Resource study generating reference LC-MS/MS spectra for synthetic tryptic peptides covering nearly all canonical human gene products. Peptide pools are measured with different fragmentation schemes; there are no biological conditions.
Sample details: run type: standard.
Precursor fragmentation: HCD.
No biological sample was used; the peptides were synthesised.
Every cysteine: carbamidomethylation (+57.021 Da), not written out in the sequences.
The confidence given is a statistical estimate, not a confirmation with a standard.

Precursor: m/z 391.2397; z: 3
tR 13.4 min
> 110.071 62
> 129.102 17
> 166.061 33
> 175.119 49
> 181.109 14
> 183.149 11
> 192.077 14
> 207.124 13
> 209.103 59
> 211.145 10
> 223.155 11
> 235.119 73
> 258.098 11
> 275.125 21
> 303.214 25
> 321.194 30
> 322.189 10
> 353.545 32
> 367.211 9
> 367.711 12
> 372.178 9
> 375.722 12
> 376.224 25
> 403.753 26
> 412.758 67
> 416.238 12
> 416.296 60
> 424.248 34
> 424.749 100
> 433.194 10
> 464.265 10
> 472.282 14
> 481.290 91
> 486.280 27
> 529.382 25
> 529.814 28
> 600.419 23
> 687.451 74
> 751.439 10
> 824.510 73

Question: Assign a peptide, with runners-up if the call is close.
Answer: LPHHSAILKR [99%]

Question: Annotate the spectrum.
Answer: immonium H (110.071) | y1+ (175.119) | a2+ (183.149) | int PH-CO (207.124) | b2+ (211.145) | int PH (235.119) | int HH (275.125) | y2+ (303.214) | y8+++ (321.194) | y9+++ (353.545) | int PHH (372.178) | y7-H2O++ (403.753) | y7++ (412.758) | y3+ (416.296) | int HHSA (433.194) | y8-H2O++ (472.282) | y8++ (481.290) | y4+ (529.382) | y9++ (529.814) | y5+ (600.419) | y6+ (687.451) | y7+ (824.510)